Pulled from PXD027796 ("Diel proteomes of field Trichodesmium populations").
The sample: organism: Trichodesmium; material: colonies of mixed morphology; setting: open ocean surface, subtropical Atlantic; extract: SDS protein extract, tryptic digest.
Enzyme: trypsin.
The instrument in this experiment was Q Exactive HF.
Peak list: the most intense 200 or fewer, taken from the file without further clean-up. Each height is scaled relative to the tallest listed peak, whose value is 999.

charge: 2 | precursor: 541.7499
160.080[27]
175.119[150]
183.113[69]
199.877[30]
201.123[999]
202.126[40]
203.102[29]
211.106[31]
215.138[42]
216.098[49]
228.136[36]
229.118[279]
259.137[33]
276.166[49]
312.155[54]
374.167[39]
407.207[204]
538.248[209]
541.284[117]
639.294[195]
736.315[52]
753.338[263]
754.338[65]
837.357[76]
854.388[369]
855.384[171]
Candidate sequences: {"DLTNTMMTR": "firm, 99%"}
Elemental formula: C42H75N13O16S2
Share of listed intensity explained: 91%
Bonds covered: 7 of 8
Peak annotations:
175.12: y1
201.12: a2
202.13: a2 isotope
211.11: b2-H2O
215.14: int. LT
216.10: int. TN
229.12: b2
259.14: y2-NH3
276.17: y2
312.16: b3-H2O
407.21: y3
538.25: y4
639.29: y5
736.32: y6-NH3
753.34: y6
754.34: y6 isotope
837.36: y7-NH3
854.39: y7
855.38: y7 isotope